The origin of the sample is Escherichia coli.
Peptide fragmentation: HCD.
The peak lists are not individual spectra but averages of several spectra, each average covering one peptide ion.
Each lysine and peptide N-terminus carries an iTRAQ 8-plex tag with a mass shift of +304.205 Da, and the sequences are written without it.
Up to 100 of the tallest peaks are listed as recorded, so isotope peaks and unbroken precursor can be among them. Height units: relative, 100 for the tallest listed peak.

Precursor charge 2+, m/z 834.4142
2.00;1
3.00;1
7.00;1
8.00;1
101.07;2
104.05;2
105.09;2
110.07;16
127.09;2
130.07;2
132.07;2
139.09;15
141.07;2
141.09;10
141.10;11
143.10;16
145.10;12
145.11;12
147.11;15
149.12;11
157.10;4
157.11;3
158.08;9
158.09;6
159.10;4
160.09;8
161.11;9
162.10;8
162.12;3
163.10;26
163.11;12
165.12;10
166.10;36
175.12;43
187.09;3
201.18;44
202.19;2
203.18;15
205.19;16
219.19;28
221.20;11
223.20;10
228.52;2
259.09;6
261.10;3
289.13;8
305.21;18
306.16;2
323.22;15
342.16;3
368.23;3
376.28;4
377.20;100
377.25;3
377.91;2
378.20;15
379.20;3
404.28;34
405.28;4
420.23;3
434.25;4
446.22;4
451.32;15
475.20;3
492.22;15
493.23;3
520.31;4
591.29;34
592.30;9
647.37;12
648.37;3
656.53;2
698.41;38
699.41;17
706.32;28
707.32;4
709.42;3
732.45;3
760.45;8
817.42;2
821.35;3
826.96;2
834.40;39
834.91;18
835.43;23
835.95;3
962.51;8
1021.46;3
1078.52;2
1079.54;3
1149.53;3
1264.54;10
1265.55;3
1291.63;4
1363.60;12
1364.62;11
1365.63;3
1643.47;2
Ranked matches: {"VDQLSN[Deamidated]DVN[Deamidated]AMR": 0.99}
PTMs: deamidation on N6 and deamidation on N9
Formula: C61[13C]7H114N19[15N]O26S
From protein: Major outer membrane lipoprotein Lpp (lpp, P69776)
Protein positions: 41-52
Taxon: Escherichia coli
Annotation: imm Q = 101.07, imm M = 104.05, y1-H2O = 157.11, y1-NH3 = 158.09, y1 = 175.12, y2-NH3 = 289.13, whole tag = 305.21, y2 = 306.16, a1 = 376.28, y3 = 377.20, y3 M+1 = 378.20, b1 = 404.28, b1 M+1 = 405.28, y4-NH3 = 475.20, y4 = 492.22, y4 M+1 = 493.23, y5 = 591.29, y5 M+1 = 592.30, b3 = 647.37, b3 M+1 = 648.37, y6 = 706.32, y6 M+1 = 707.32, a4 = 732.45, b4 = 760.45, y7 = 821.35, b6 = 962.51, y9 = 1021.46, y10 = 1149.53, y11 = 1264.54, y11 M+1 = 1265.55, b9 = 1291.63